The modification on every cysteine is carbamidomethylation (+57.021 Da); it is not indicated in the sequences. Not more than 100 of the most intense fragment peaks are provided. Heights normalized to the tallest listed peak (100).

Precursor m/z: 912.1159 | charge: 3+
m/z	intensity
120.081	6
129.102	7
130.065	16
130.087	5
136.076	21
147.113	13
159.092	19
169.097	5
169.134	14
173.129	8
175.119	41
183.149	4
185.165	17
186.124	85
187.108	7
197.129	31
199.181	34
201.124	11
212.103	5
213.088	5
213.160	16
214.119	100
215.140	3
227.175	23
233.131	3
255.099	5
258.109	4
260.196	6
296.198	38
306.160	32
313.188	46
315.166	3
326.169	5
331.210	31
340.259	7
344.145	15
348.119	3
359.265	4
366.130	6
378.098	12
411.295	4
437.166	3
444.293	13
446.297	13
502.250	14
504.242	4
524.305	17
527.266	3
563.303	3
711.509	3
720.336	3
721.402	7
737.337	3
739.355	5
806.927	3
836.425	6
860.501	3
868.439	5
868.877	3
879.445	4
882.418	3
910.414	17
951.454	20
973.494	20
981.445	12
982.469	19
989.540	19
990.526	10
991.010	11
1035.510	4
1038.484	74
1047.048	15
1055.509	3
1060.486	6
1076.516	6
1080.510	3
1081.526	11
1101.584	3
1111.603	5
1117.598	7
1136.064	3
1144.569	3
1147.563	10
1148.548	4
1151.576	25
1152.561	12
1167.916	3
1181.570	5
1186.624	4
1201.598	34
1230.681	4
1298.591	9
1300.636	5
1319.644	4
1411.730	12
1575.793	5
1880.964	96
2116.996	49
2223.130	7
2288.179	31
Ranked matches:
#1 NVVPVVLDAGTDNAAM[Oxidation]LSDDNYIGVR - 90%
Mods: oxidation on M16
Chemical formula: C116H188N32O42S
Precursor error: -0.8 ppm
Share of listed intensity explained: 37%
Protein: Malic enzyme (Tb11.02.3120, Q385M4)
Peak annotations: 214.119 [b2], 186.124 [a2], 1038.484 [y9], 313.188 [b3], 175.119 [y1], 296.198 [VVP internal], 331.210 [y3], 1151.576 [y10], 136.076 [imm. Y], 951.454 [y8], 524.305 [PVVLD internal], 444.293 [y4], 721.402 [y6], 836.425 [y7]

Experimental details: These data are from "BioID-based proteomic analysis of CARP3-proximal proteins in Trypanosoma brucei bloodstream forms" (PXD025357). Species: Trypanosoma brucei. Sample conditions: material: cells; time: bloodstream form. The proteins underwent trypsin digestion. What were the spectra measured on? Q Exactive. The peak lists were processed by MaxQuant, which moves fragments of known charge to their 1+ m/z.